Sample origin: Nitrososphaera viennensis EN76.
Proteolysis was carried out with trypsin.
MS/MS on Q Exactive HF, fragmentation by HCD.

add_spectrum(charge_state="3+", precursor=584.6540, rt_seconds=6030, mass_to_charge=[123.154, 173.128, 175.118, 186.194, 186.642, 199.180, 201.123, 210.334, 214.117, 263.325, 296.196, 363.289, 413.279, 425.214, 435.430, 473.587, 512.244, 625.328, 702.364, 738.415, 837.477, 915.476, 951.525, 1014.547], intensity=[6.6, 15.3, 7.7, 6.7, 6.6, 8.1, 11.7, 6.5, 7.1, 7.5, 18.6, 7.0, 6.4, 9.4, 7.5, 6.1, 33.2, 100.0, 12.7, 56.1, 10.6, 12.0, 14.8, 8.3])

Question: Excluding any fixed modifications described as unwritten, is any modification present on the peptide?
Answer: The answer is no.

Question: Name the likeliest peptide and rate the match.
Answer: LSIVSDSVNVILSSYR, probability 0.99

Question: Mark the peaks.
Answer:
173.13,a2
175.12,y1
201.12,b2
214.12,int. VN
296.20,b3-H2O
413.28,b4
425.21,y3
512.24,y4
625.33,y5
702.36,b7
738.42,y6
837.48,y7
915.48,b9
951.53,y8
1014.55,b10

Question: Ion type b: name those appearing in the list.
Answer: b2, b4, b7, b9 and b10.